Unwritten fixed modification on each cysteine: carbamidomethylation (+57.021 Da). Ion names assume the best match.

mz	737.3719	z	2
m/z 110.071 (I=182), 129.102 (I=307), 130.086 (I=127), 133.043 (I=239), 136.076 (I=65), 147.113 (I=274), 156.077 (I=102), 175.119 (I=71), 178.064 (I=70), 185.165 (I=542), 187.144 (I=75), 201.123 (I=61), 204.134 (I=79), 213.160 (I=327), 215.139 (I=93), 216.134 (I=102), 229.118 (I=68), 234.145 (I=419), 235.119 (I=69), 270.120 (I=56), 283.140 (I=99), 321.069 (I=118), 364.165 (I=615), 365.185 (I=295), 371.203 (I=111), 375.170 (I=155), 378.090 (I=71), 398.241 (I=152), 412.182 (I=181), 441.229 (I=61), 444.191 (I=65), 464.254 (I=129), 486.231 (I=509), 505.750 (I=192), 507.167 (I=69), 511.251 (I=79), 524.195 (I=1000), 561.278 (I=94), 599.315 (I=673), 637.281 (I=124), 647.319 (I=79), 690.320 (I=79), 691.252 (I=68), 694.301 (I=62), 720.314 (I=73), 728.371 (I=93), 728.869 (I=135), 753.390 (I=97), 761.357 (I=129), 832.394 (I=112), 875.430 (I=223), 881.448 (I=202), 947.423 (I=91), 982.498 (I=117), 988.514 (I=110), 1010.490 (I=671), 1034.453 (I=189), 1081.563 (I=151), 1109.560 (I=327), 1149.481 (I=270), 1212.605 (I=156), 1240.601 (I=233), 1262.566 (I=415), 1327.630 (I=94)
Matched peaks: 147.113 = y_1 +K | 234.145 = y_2 +S | 365.185 = y_3 +M | 464.254 = y_4 +V | 875.430 = y_8 | 988.514 = y_9 +I | 371.203 = b_3 +RVD | 486.231 = b_4 +D | 599.315 = b_5 +I | 753.390 = b_7 +PG | 881.448 = b_8 +Q | 441.229 = b_8^2 | 1010.490 = b_9 +E | 505.750 = b_9^2 | 1109.560 = b_10 +V | 1240.601 = b_11 +M | 1327.630 = b_12 +S | 129.102 = y_1-18 | 130.086 = y_1-17 | 216.134 = y_2-18 | 761.357 = y_7-17 | 982.498 = a_9 | 1081.563 = a_10 | 1212.605 = a_11 | 728.371 = parent-18^2 | 201.123 = internal DI-28 | 229.118 = internal DI | 283.140 = internal PGQ | 412.182 = internal PGQE | 511.251 = internal PGQEV | 728.869 = parent-18^2+i
Candidate peptides:
  RVDDIPGQEVMSK (99%)
Monoisotopic mass: 1472.7293 Da; Share of listed intensity explained: 52%; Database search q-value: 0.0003; Organism: Bos taurus; Order not shown by the fragments: R1-D3, P6-G7

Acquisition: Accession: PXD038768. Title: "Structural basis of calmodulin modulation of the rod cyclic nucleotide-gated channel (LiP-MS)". Source organism: Bos taurus. Sample details: material: rod outer segment membranes. For digestion, trypsin was used. Instrument used: Orbitrap Exploris 480. Fragmentation used: HCD.